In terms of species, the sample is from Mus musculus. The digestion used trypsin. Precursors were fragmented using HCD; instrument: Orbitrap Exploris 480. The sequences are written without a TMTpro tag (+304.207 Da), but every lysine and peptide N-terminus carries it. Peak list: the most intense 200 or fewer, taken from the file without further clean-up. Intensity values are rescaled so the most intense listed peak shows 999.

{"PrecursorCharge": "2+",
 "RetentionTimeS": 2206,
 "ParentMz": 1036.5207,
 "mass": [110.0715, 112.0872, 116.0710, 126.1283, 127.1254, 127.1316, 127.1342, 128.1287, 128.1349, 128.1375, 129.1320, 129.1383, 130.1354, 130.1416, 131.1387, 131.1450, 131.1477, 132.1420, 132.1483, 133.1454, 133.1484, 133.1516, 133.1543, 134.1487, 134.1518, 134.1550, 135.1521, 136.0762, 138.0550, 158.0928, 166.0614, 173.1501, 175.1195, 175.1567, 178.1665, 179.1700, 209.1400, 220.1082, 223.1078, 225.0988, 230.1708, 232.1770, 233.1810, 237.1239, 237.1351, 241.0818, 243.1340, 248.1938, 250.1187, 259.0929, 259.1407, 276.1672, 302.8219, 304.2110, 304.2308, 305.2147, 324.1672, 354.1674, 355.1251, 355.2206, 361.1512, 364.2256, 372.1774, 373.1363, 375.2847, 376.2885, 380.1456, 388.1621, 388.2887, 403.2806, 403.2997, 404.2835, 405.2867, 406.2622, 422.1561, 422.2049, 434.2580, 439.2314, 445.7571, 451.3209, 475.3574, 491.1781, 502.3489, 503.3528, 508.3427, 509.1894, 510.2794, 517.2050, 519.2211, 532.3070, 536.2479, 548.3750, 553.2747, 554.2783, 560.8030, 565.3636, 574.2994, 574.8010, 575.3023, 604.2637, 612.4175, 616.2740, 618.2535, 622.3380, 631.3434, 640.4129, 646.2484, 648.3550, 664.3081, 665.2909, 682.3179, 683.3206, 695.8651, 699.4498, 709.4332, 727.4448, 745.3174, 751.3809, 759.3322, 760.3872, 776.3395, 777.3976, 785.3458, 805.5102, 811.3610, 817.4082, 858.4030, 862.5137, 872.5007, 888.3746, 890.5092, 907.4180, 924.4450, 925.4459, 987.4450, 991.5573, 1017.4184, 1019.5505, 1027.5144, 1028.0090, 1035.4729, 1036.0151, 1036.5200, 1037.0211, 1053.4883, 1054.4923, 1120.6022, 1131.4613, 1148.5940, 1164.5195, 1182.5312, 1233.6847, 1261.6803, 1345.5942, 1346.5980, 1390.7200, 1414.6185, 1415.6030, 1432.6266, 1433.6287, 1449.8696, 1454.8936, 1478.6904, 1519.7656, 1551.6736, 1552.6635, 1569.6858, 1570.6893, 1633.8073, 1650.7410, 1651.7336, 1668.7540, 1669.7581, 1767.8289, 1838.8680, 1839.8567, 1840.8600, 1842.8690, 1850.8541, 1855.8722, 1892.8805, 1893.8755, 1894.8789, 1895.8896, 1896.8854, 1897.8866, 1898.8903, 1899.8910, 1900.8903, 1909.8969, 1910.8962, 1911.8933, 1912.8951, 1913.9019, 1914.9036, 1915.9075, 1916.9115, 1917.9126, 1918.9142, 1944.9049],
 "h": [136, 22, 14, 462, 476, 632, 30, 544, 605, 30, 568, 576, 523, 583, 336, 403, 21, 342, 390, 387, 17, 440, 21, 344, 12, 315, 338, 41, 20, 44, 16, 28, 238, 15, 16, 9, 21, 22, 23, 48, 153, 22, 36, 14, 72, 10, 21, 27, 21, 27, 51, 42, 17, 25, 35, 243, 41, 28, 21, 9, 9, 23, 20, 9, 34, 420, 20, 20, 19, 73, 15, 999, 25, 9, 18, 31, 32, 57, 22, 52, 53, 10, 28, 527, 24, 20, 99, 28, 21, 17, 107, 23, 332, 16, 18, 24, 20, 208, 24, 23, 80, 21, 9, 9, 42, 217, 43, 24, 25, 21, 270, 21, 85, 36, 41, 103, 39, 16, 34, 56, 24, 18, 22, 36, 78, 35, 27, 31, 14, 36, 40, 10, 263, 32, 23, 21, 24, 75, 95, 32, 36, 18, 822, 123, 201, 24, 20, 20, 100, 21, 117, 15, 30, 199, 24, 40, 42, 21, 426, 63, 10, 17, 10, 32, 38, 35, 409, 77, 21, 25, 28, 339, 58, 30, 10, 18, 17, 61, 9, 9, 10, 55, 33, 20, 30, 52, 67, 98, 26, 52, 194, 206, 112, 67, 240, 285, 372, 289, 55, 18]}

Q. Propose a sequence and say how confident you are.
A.
  VVHSYEELEENYTR (very high, 99%)

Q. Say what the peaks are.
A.
- 110.0715: immonium H
- 112.0872: immonium R-NH3
- 126.1283: tag reporter
- 127.1254: tag reporter
- 127.1316: tag reporter
- 127.1342: tag reporter
- 128.1287: tag reporter
- 128.1349: tag reporter
- 128.1375: tag reporter
- 129.1320: tag reporter
- 129.1383: tag reporter
- 130.1354: tag reporter
- 130.1416: tag reporter
- 131.1387: tag reporter
- 131.1450: tag reporter
- 131.1477: tag reporter
- 132.1420: tag reporter
- 132.1483: tag reporter
- 133.1454: tag reporter
- 133.1484: tag reporter
- 133.1516: tag reporter
- 133.1543: tag reporter
- 134.1487: tag reporter
- 134.1518: tag reporter
- 134.1550: tag reporter
- 135.1521: tag reporter
- 136.0762: immonium Y
- 158.0928: y1-NH3
- 175.1195: y1
- 209.1400: internal VH-CO
- 225.0988: internal HS
- 237.1351: internal VH
- 241.0818: internal EE-H2O
- 243.1340: internal EL
- 259.0929: internal EE
- 259.1407: y2-NH3
- 276.1672: y2
- 305.2147: cleaved tag
- 324.1672: internal VHS
- 354.1674: internal EEL-H2O
- 355.1251: internal EEN-H2O
- 372.1774: internal EEL
- 373.1363: internal EEN
- 376.2885: a1
- 380.1456: internal SYE
- 388.1621: internal HSY
- 404.2835: b1
- 405.2867: b1 iso1
- 422.1561: internal YEE
- 422.2049: y3-NH3
- 439.2314: y3
- 475.3574: a2
- 503.3528: b2
- 509.1894: internal SYEE
- 517.2050: internal HSYE
- 536.2479: y4-NH3
- 553.2747: y4
- 554.2783: y4 iso1
- 574.8010: b7^2
- 575.3023: b7^2 iso1
- 612.4175: a3
- 622.3380: b8-H2O^2
- 631.3434: b8^2
- 640.4129: b3
- 664.3081: y5-H2O
- 665.2909: y5-NH3
- 682.3179: y5
- 683.3206: y5 iso1
- 695.8651: b9^2
- 699.4498: a4
- 709.4332: b4-H2O
- 727.4448: b4
- 751.3809: b10-H2O^2
- 760.3872: b10^2
- 776.3395: y12-H2O^2
- 785.3458: y12^2
- 811.3610: y6
- 817.4082: b11^2
- 862.5137: a5
- 872.5007: b5-H2O
- 890.5092: b5
- 907.4180: y7-NH3
- 924.4450: y7
- 925.4459: y7 iso1
- 991.5573: a6
- 1019.5505: b6
- 1027.5144: precursor-H2O^2
- 1028.0090: precursor-H2O^2 iso1
- 1036.5200: precursor^2
- 1037.0211: precursor^2 iso1
- 1053.4883: y8
- 1054.4923: y8 iso1
- 1120.6022: a7
- 1148.5940: b7
- 1164.5195: y9-H2O
- 1182.5312: y9
- 1233.6847: a8
- 1261.6803: b8
- 1345.5942: y10
- 1346.5980: y10 iso1
- 1390.7200: b9
- 1414.6185: y11-H2O
- 1415.6030: y11-NH3
- 1432.6266: y11
- 1433.6287: y11 iso1
- 1519.7656: b10
- 1551.6736: y12-H2O
- 1569.6858: y12
- 1570.6893: y12 iso1
- 1633.8073: b11
- 1650.7410: y13-H2O
- 1651.7336: y13-NH3
- 1668.7540: y13
- 1669.7581: y13 iso1

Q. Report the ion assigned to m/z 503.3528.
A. For m/z 503.3528, the assignment is b2: the first 2 residues (VV), charge 1+.

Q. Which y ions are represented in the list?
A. y1, y2, y3, y4, y5, y6, y7, y8, y9, y10, y11, y12 and y13.

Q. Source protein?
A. Pyruvate carboxylase, mitochondrial (Pc, Q05920), residues 206 to 219; number of other genes with the same peptide: 1.

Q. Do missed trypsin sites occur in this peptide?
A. The peptide contains none.